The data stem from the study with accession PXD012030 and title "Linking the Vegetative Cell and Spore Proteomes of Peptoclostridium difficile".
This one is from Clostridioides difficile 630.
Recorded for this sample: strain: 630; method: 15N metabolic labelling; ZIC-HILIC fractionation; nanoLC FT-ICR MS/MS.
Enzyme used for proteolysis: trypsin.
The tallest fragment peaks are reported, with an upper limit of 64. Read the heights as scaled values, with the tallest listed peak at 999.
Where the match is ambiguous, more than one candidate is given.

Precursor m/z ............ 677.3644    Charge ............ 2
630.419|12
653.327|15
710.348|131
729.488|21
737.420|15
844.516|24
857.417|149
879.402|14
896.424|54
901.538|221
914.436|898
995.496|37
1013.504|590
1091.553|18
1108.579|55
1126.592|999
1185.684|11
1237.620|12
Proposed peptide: VQLVGFGTFETR (prob. 0.99)
Modifications: none
Molecular formula: C62H96N16O18
Theoretical neutral mass: 1352.7089 Da
Error: +4.0 ppm
Matched intensity: 90%
Bond coverage: 6 of 11
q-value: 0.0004
Protein's organism: Clostridioides difficile
Precursor neutral mass: 1352.714 Da
Matched peaks: y5 (653.327), y6 (710.348), y7 (857.417), y8-H2O (896.424), y8 (914.436), y9-H2O (995.496), y9 (1013.504), y10-H2O (1108.579), y10 (1126.592), y11-NH3 (1237.620)